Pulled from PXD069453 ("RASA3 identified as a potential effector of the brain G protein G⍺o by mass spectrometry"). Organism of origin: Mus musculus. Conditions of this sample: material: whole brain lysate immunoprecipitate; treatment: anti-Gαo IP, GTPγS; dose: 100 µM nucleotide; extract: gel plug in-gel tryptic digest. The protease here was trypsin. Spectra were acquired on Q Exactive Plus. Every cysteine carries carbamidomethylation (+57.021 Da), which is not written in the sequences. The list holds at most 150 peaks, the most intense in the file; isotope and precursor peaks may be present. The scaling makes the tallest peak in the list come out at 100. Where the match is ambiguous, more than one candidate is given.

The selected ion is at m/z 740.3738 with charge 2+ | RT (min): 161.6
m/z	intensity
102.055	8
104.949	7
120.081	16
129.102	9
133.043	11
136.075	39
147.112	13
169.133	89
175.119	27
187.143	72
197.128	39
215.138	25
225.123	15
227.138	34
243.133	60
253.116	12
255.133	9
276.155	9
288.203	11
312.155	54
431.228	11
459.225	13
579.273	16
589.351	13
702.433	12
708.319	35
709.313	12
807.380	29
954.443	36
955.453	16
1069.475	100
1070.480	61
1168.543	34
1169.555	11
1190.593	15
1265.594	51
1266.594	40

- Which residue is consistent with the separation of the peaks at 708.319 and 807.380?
  A residue mass of 99.068, that of valine (V), matches the observed gap of 99.061.

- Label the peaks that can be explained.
  175.12 -> y1 +R, 579.27 -> y4 +CLM, 708.32 -> y5 +E, 807.38 -> y6 +V, 954.44 -> y7 +F, 1069.48 -> y8 +D, 1168.54 -> y9 +V, 1265.59 -> y10 +P, 215.14 -> b2 +TL, 197.13 -> b2-18, 187.14 -> a2, 312.16 -> internal-PVD, 459.23 -> internal-PVDF, 102.06 -> imm(E), 120.08 -> imm(F), 133.04 -> imm(C(cam)), 955.45 -> y7 iso1, 1070.48 -> y8 iso1, 1169.56 -> y9 iso1, 1266.59 -> y10 iso1

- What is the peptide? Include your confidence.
  TLPVDFVECLMR
Confidence: 0.99
Other contenders: n/a

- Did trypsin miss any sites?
  No site was missed.